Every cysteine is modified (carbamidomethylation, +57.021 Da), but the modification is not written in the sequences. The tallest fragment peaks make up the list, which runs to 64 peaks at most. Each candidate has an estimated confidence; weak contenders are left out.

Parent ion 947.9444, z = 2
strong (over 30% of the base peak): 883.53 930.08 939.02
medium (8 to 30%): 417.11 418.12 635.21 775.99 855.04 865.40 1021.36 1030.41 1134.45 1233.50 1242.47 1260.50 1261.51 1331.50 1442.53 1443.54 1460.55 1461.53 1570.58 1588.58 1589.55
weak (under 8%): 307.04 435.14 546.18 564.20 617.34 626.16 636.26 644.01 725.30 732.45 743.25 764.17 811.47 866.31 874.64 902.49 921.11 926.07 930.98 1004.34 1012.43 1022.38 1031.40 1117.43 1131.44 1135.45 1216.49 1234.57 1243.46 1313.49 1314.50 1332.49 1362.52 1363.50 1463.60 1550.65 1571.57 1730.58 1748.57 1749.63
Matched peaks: {"y2": 307.04, "y3": 435.14, "y4": 564.20, "y5": 635.21, "y6": 764.17, "y7": 865.40, "y8": 1021.36, "y9": 1134.45, "y10": 1233.50, "y11": 1362.52, "y12": 1463.60, "y12^2": 732.45, "y13": 1550.65, "y13^2": 775.99, "y14^2": 811.47, "y15^2": 855.04, "y16^2": 883.53, "b10": 1030.41, "b11": 1131.44, "b12": 1260.50, "b13": 1331.50, "b14": 1460.55, "b15": 1588.58, "y3-18": 417.11, "y3-17": 418.12, "y4-18": 546.18, "y8-17": 1004.34, "y9-17": 1117.43, "y10-17": 1216.49, "b7-18": 644.01, "b8-18": 743.25, "b10-18": 1012.43, "b12-18": 1242.47, "b13-18": 1313.49, "b14-18": 1442.53, "b15-18": 1570.58, "b16-18": 1730.58, "p-18^2": 939.02, "y5 isotope": 636.26, "y7 isotope": 866.31, "y8 isotope": 1022.38, "b10 isotope": 1031.40, "y9 isotope": 1135.45, "y10 isotope": 1234.57, "b12 isotope": 1261.51, "b13 isotope": 1332.49, "y11 isotope": 1363.50, "b14 isotope": 1461.53, "b15 isotope": 1589.55}
Best candidate: EGSASTEVLRTEAEQCK
Certainty: 99%
PTMs: only the fixed ones
Chemical formula: C75H127N23O32S
Precursor mass error: +0.2 ppm
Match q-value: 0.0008
Protein match: U5 small nuclear ribonucleoprotein 200 kDa helicase (SNRNP200, O75643)
Location: 754-770
Organism: Homo sapiens
Neutral mass: 1893.874 Da
Order not shown by the fragments: C16-K17

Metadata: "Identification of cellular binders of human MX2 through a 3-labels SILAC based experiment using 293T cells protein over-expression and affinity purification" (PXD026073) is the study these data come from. The analysed material came from Homo sapiens. Experimental condition: strain: 293T; material: cell lysate; extract: streptavidin affinity purification. Proteins were proteolysed with trypsin. Spectrometer: LTQ Orbitrap Velos. Fragments were measured at unit resolution, so match them within 0.5 m/z.